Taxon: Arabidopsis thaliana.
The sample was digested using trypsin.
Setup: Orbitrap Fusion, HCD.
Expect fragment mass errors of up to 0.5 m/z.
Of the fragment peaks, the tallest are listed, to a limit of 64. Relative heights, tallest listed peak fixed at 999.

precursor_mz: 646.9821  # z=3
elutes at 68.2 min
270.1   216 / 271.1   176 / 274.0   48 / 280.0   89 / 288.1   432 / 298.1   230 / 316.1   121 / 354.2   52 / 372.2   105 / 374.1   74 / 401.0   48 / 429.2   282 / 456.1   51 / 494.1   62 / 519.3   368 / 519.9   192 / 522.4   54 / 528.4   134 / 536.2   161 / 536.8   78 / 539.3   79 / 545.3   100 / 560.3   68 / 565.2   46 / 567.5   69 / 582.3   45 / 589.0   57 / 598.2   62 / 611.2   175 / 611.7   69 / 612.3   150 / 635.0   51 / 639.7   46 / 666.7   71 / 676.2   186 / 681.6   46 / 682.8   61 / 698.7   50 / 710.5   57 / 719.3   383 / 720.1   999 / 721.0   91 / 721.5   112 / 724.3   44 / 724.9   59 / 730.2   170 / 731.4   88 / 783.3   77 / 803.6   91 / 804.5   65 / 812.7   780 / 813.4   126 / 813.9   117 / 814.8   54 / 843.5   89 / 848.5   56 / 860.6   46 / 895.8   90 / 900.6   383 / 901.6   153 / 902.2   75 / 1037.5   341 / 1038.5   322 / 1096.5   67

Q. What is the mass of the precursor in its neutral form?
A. 1937.924 Da = 3 × (m/z − 1.00728).

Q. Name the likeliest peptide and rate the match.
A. EWWSEALHGISDVGPGAK (confidence 99%)

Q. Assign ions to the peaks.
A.
| m/z | ion |
|---|---|
| 288.1 | a2 |
| 298.1 | b2-H2O |
| 316.1 | b2 |
| 354.2 | y4-H2O |
| 372.2 | y4 |
| 429.2 | y5 |
| 519.3 | y11²⁺ |
| 528.4 | y6 |
| 611.2 | y13²⁺ |
| 676.2 | y14²⁺ |
| 719.3 | y15²⁺ |
| 730.2 | y8 |
| 731.4 | y8 iso1 |
| 803.6 | y16-H2O²⁺ |
| 812.7 | y16²⁺ |
| 843.5 | y9 |
| 900.6 | y10 |
| 901.6 | y10 iso1 |
| 1037.5 | y11 |
| 1096.5 | b9 |

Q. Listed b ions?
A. b2 and b9.

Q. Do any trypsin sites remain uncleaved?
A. No missed cleavages.

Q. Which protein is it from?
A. Beta-D-xylosidase 1 (BXL1, Q9FGY1), residues 92 to 109; it is shared, with other genes numbering 3.

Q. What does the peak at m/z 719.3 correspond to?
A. For m/z 719.3, the assignment is y15²⁺: the last 15 residues (SEALHGISDVGPGAK), charge 2+.